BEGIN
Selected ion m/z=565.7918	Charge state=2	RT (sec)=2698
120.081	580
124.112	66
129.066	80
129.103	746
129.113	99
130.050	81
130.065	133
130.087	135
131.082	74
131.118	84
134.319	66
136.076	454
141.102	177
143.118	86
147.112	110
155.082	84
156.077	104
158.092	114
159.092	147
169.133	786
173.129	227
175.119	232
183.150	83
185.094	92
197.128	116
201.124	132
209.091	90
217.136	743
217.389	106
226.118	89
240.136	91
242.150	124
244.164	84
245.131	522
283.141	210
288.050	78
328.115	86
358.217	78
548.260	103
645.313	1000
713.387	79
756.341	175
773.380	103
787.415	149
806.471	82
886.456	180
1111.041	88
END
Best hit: LMLQPGQMGR
Match probability: 0.99
Precursor error: -4.0 ppm; Bond coverage: 5 of 9; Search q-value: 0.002; Precursor neutral mass: 1129.569 Da; Stretches of unproven order: L1-M2, G6-G9
Identified fragments: 645.313 y6+, 217.136 a2+, 245.131 b2+, 175.119 y1+, 283.141 internal QPG, 886.456 y8+, 756.341 y7-NH3+, 158.092 y1-NH3+, 548.260 y5+, 129.113 R immonium, 358.217 b3+

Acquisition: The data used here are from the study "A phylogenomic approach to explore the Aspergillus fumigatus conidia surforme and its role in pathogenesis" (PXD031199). Proteolytic enzyme: trypsin. Data acquired on Q Exactive HF.